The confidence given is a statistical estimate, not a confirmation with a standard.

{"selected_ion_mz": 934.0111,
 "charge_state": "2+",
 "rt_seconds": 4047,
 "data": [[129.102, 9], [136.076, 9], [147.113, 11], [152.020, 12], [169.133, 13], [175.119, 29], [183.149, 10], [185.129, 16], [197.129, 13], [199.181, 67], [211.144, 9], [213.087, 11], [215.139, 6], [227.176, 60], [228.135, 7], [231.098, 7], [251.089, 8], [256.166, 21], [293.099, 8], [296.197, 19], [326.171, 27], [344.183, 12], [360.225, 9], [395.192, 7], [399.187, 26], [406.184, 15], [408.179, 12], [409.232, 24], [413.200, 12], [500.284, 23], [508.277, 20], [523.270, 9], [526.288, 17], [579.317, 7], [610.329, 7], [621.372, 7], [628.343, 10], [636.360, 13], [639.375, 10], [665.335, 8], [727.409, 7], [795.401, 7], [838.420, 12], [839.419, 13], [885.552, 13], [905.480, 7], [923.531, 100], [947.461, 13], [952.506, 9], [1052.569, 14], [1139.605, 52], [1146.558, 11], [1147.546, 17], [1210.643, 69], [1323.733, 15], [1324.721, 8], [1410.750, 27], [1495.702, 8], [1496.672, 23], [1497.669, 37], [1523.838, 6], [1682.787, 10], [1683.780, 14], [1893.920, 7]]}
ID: ETILSIASEPVVQPLDR - very high, 99%
Formula: C82H139N21O28 | Theoretical neutral mass: 1866.0098 Da | Error: -1.2 ppm | Intensity explained: 43% | Cleavages seen: 12 of 16 | Observed mass: 1866.008 Da
Marked peaks: 923.531 y8+, 1210.643 y11+, 1139.605 y10+, 175.119 y1+, 1410.750 y13+, 326.171 b3-H2O+, 500.284 y4+, 296.197 int PVV, 526.288 b5-H2O+, 1323.733 y12+, 1052.569 y9+, 344.183 b3+, 413.200 int SEPV, 213.087 b2-H2O+, 628.343 y5+, 639.375 b6-H2O+, 610.329 y5-H2O+, 727.409 y6+, 231.098 b2+, 1523.838 y14+

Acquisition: The sample is from Maribacter sp. MAR_2009_72. Sample conditions: strain: MAR_2009_72 (DSM 29384); material: cells; medium: HaHa_100V with 0.3 g/L casamino acids; treatment: galactose; dose: 2 g/L; time: harvest at OD600 0.25. The proteins were cleaved with trypsin. Instrument: Q Exactive HF (fragmentation by HCD).